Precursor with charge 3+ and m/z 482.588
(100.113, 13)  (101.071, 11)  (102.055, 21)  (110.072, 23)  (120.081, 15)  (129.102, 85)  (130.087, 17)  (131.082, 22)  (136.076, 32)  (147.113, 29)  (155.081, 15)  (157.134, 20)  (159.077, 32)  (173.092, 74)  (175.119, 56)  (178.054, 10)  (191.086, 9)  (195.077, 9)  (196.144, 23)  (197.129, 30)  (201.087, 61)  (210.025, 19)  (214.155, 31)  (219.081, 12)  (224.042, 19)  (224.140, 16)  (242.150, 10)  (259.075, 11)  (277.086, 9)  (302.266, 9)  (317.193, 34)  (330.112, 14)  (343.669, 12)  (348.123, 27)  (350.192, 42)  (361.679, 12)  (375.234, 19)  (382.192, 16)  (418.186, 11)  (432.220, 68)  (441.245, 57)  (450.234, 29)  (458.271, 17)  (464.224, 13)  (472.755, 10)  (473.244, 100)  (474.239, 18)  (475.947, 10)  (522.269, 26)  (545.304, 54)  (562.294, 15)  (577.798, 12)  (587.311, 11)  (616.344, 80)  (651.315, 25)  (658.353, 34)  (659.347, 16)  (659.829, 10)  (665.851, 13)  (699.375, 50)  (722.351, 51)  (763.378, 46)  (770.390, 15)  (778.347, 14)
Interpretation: KYAAEIAHNVSSR (90%)
Mods: none
Elemental formula: C62H100N20O20
Calculated mass: 1444.7423 Da
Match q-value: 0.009
Source protein: Ribosomal protein L32 (Esi_0082_0012, D8LTG6)
Protein's organism: Ectocarpus siliculosus
Precursor neutral mass: 1444.742 Da
Residues the ladder does not order: K1-Y2, A3-I6, A7-H8, N9-S12
Annotated peaks: 102.055 [E immonium]; 110.072 [H immonium]; 136.076 [Y immonium]; 175.119 [y1]; 562.294 [y5]; 577.798 [y11++]; 658.353 [b6-H2O]; 659.347 [b6-NH3]; 770.390 [y7]

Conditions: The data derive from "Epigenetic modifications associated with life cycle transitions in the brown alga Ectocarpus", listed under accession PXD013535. The sample comes from Ectocarpus siliculosus. Sample details: strain: Ec32; material: histones from isolated nuclei; extract: acid-extracted histones, SDS-PAGE gel band, protease digest. Digested with trypsin. Instrument: Q Exactive HF-X (fragmentation by HCD).